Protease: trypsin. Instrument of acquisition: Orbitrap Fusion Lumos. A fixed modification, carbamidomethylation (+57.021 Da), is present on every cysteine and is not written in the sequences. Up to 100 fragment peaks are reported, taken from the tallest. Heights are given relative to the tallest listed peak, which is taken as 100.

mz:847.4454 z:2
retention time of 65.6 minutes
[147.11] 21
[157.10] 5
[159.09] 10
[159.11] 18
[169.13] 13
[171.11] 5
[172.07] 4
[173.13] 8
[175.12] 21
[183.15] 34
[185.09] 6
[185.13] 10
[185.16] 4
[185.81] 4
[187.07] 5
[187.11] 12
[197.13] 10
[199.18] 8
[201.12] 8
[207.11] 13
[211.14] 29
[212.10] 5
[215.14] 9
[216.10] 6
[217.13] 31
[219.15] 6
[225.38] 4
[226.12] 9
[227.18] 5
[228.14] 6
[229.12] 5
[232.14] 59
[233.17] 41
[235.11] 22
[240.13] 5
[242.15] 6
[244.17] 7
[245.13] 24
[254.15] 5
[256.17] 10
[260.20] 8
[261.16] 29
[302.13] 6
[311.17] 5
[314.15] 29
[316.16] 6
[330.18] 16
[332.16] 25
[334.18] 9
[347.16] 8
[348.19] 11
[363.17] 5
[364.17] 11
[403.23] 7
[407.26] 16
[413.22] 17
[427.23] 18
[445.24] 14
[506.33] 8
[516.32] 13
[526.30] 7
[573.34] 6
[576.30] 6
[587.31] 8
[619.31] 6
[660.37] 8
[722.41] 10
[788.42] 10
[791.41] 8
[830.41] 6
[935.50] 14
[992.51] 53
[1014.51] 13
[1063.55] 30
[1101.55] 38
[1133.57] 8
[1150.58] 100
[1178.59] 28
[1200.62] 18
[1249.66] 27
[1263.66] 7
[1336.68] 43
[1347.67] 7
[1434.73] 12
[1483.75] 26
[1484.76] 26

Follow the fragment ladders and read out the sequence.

At charge 2+, a precursor m/z of 847.4454 gives a neutral mass of 1692.876 Da.

y ions read from the C-terminal end; the starting point is water plus a proton (19.018):
y1 175.12: +156.10 = R
y2 232.14: +57.02 = G
y3 347.16: +115.02 = D
y5 573.34: +226.18 = perhaps L/I + L/I
y6 660.37: +87.03 = S
y7 788.42: +128.05 = Q
y8 935.50: +147.08 = F
y9 992.51: +57.01 = G
y10 1063.55: +71.04 = A
y11 1150.58: +87.03 = S
y12 1249.66: +99.08 = V
y13 1336.68: +87.02 = S
y14 1483.75: +147.07 = F
From: last y ion; to: whole peptide (MH+); difference: 210.13 = a gap that fits L/I + P (order open)

For the b series, read from the N-terminus and start from a proton (1.007):
b2 211.14: +210.13 = a gap that fits L/I + P (order open)
b4 445.24: +234.10 = a gap that fits A + Y, or F + S, or H + P (order open)

These singly charged ions give only part of the sequence: [210.13 Da]FSVSAGFQS[226.18 Da]DGR.

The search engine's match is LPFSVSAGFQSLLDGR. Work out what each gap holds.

LP weighs 210.137, for the gap of 210.13.
LL weighs 226.168, for the gap of 226.18.
Its calculated mass is 1692.884 Da, and the precursor gives 1692.876.

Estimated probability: 90%
Ion assignments: 1150.58 (y11), 232.14 (y2), 992.51 (y9), 1336.68 (y13), 183.15 (a2), 1063.55 (y10), 211.14 (b2), 314.15 (internal-PFS-H2O), 1249.66 (y12), 1484.76 (y14 isotope), 1483.75 (y14), 332.16 (internal-PFS), 175.12 (y1), 427.23 (b4-H2O), 445.24 (b4), 935.50 (y8), 788.42 (y7), 334.18 (internal-FSV), 1133.57 (y11-NH3), 660.37 (y6), 347.16 (y3), 526.30 (b5-H2O), 216.10 (internal-SAG), 573.34 (y5)